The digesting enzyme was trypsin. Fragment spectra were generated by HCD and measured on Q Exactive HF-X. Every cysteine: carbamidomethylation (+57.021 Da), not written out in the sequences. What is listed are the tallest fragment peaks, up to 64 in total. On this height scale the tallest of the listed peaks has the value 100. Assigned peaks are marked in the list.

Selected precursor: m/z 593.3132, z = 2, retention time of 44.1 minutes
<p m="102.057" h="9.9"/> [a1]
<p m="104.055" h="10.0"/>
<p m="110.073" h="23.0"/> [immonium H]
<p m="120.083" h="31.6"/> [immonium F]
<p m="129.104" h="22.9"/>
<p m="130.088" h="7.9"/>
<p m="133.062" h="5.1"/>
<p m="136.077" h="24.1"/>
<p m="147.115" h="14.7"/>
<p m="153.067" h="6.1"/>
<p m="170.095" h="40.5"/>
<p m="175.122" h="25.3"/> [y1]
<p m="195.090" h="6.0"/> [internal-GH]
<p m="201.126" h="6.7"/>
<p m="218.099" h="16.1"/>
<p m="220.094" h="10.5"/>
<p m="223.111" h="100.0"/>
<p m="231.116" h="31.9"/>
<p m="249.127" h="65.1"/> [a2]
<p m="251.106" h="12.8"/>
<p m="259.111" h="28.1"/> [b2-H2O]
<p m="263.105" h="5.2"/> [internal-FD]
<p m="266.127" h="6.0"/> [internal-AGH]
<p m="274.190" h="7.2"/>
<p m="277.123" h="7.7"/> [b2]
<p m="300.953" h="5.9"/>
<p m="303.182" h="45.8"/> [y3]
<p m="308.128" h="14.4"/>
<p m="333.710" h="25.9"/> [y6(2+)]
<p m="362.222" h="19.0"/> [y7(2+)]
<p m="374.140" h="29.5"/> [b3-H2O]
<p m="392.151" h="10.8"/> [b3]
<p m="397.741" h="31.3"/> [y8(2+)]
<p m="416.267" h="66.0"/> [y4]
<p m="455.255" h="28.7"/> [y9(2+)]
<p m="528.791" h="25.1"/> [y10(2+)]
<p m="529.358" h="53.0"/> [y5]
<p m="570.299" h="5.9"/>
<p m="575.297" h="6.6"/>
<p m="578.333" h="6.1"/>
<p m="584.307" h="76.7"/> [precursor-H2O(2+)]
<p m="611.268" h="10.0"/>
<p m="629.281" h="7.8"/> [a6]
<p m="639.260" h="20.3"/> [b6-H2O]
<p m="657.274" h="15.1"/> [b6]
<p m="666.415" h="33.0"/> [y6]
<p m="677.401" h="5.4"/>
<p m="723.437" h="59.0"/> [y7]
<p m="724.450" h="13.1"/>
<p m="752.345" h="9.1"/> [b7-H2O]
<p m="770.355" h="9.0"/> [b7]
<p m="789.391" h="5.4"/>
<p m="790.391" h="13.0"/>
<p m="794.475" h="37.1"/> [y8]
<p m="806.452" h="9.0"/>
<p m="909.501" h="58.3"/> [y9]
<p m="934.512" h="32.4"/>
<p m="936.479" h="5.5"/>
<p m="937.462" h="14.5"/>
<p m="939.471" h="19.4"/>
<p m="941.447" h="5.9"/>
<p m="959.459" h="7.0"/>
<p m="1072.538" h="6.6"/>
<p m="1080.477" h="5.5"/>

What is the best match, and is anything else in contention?
EFDAGHILGAR (99%)

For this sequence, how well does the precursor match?
The calculated value is m/z 593.3042, and the resulting error is +15.2 ppm.

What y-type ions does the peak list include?
y1, y3, y4, y5, y6, y7, y8, y9 and y10.

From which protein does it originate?
Sulfurtransferase (CKN69_12245, A0A7Z8CWI6, Carnobacterium divergens), residues 58 to 68; number of other genes with the same peptide: 4.